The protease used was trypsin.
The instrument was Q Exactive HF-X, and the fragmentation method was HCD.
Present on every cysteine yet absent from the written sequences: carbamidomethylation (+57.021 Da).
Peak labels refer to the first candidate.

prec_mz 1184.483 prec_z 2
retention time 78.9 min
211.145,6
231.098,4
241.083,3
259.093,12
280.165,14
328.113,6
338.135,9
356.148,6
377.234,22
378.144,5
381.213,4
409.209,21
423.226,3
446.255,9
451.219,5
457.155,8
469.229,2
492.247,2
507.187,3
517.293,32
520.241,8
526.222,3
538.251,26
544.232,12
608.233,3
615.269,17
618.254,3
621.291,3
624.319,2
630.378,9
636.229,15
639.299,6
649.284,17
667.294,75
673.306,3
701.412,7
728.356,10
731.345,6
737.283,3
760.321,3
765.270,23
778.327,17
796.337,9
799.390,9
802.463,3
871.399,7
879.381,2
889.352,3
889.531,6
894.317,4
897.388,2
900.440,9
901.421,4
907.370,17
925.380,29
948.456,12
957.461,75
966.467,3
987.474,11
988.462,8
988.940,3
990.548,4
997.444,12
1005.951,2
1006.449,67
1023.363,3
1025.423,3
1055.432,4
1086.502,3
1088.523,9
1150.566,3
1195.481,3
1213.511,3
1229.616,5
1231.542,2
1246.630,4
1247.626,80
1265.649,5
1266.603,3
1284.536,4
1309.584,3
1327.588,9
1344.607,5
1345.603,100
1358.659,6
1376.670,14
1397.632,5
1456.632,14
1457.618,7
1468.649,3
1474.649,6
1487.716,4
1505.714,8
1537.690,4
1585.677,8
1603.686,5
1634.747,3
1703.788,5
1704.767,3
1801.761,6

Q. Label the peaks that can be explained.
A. {"377.234": "y3 +PEK(+4)", "544.232": "y4 +S(ph)", "615.269": "y5 +A", "728.356": "y6 +I", "799.390": "y7 +A", "900.440": "y8 +T", "987.474": "y9 +S", "1088.523": "y10 +T", "1345.603": "y12 +PC", "673.306": "y12++", "1474.649": "y13 +E", "1603.686": "y14 +E", "1055.432": "y18++", "259.093": "b2 +EE", "356.148": "b3 +P", "469.229": "b4 +L", "636.229": "b5 +S(ph)", "765.270": "b6 +E", "894.317": "b7 +E", "1023.363": "b8 +E", "446.255": "y4-H3PO4", "526.222": "y4-H2O", "517.293": "y5-H3PO4", "630.378": "y6-H3PO4", "701.412": "y7-H3PO4", "802.463": "y8-H3PO4", "990.548": "y10-H3PO4", "1150.566": "y11-H3PO4", "1247.626": "y12-H3PO4", "1327.588": "y12-H2O", "624.319": "y12-H3PO4++", "1376.670": "y13-H3PO4", "1456.632": "y13-H2O", "1457.618": "y13-NH3", "1505.714": "y14-H3PO4", "1585.677": "y14-H2O", "1634.747": "y15-H3PO4", "1801.761": "y16-H3PO4", "1006.449": "y18-H3PO4++", "241.083": "b2-H2O", "338.135": "b3-H2O", "451.219": "b4-H2O", "538.251": "b5-H3PO4", "667.294": "b6-H3PO4", "796.337": "b7-H3PO4", "925.380": "b8-H3PO4", "231.098": "a2", "608.233": "a5", "211.145": "internal PL", "378.144": "internal PLS(ph)", "507.187": "internal EPLS(ph)", "618.254": "internal PCTSTA"}

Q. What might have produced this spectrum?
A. EEPLS(ph)EEEPCTSTAIAS(ph)PEK(+4) 0.99